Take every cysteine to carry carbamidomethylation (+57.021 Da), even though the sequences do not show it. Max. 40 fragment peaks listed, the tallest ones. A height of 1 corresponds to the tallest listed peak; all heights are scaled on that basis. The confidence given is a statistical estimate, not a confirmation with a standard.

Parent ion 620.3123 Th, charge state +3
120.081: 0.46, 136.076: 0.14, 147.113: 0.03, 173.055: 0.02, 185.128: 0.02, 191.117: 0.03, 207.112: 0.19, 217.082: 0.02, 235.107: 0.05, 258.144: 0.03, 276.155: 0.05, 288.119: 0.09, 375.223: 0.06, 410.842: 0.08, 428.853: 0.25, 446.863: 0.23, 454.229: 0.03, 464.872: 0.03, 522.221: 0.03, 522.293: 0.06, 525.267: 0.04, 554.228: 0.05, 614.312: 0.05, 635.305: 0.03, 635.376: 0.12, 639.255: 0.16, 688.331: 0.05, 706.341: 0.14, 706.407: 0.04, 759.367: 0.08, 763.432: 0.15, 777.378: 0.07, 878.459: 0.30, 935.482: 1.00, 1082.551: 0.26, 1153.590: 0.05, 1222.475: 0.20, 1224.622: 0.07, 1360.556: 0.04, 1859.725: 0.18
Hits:
* LQEKHQNKM[Oxidation]AHTYSK: 90%
Modified residues: oxidation on M9; Monoisotopic mass: 1857.9156 Da; Mass error: -0.3 ppm; Share of listed intensity explained: 17%; Cleavages seen: 4 of 14; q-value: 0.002; Protein's organism: Homo sapiens; Precursor neutral mass: 1857.915 Da; Order not shown by the fragments: L1-N7, K8-M9, H11-S14
Peak annotations: 136.08 Imm-Y, 147.11 y1+, 614.31 parent-H2O+++, 635.31 y5+, 688.33 y6-H2O+, 706.34 y6+, 878.46 b7+, 1153.59 b9+, 1224.62 b10+

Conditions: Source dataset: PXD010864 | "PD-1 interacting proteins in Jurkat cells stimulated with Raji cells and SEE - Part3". This one is from Homo sapiens. The protein sample was treated with trypsin for digestion. The peptides were measured on Orbitrap Fusion Lumos. Fragment m/z values are singly charged equivalents where a charge could be assigned, and as recorded otherwise.